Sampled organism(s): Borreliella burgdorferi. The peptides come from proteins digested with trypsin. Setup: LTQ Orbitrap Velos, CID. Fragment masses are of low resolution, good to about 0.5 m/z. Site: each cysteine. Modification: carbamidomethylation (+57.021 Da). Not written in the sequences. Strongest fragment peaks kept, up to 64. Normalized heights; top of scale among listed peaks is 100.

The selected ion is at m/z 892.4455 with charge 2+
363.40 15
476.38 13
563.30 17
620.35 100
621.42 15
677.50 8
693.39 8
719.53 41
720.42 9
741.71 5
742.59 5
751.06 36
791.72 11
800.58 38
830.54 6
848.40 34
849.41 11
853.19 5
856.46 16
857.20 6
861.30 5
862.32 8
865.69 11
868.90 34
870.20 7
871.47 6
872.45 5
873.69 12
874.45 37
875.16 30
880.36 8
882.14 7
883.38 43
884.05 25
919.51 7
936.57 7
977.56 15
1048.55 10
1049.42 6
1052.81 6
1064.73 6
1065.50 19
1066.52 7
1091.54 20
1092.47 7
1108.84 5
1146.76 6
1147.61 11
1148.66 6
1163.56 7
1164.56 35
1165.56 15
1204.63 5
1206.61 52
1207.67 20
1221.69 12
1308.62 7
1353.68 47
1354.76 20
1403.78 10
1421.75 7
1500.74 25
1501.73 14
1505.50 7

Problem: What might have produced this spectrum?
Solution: IAVFFDNEEVGSLTSR (99%)

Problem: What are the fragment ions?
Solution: 363.40 -> y3+; 476.38 -> y4+; 563.30 -> y5+; 620.35 -> y6+; 719.53 -> y7+; 848.40 -> y8+; 977.56 -> y9+; 1091.54 -> y10+; 1206.61 -> y11+; 1353.68 -> y12+; 677.50 -> y12++; 1500.74 -> y13+; 751.06 -> y13++; 800.58 -> y14++; 693.39 -> b6+; 936.57 -> b8+; 1065.50 -> b9+; 1164.56 -> b10+; 1221.69 -> b11+; 1308.62 -> b12+; 1421.75 -> b13+; 830.54 -> y8-H2O+; 919.51 -> b8-NH3+; 1048.55 -> b9-NH3+; 1147.61 -> b10-NH3+; 1204.63 -> b11-NH3+; 1403.78 -> b13-H2O+; 883.38 -> precursor-H2O++; 621.42 -> y6+ iso1; 720.42 -> y7+ iso1; 849.41 -> y8+ iso1; 1049.42 -> b9-NH3+ iso1; 1066.52 -> b9+ iso1; 1092.47 -> y10+ iso1; 1148.66 -> b10-NH3+ iso1; 1165.56 -> b10+ iso1; 1207.67 -> y11+ iso1; 1354.76 -> y12+ iso1; 1501.73 -> y13+ iso1

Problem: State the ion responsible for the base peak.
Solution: Peak at m/z 620.35, assigned y6+: the last 6 residues (GSLTSR), charge 1+.

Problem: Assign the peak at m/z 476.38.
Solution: mz=476.38; ion=y4+; description=the last 4 residues (LTSR), charge 1+

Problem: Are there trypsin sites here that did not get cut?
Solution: Count: 0.

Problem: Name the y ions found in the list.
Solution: y3, y4, y5, y6, y7, y8, y9, y10, y11, y12, y13 and y14.